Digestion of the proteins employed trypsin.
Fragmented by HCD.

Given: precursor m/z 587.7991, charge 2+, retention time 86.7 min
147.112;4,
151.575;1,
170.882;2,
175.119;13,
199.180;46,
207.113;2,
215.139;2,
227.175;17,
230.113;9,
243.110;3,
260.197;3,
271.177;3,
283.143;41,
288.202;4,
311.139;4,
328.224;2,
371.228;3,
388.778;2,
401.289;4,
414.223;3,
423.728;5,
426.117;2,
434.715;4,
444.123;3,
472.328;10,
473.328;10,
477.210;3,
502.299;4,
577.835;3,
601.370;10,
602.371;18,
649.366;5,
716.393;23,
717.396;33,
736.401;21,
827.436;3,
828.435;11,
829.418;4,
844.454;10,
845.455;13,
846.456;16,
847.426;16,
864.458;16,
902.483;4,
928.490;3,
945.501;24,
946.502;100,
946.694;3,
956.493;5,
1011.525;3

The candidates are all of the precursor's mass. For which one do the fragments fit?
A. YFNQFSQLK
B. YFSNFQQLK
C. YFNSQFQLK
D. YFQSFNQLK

D, sequence YFQSFNQLK.

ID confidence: secure
Explained peaks:
y1+	147.112
y2+	260.197
y4+	502.299
y5+	649.366
y6+	736.401
y7+	864.458
y8+	1011.525
b2+	311.139
y3-NH3+	371.228
y7-NH3+	847.426
y7-H2O++	423.728
a2+	283.143
QSFN internal	477.210
Likely co-fragmented peptide: LITQDEAILR (2+, m/z 586.34): y1+ 175.119, b2+ 227.175, y2+ 288.202, b3+ 328.224, y3+ 401.289, y4+ 472.328, y5+ 601.370, y6+ 716.393, y7+ 844.454, y8+ 945.501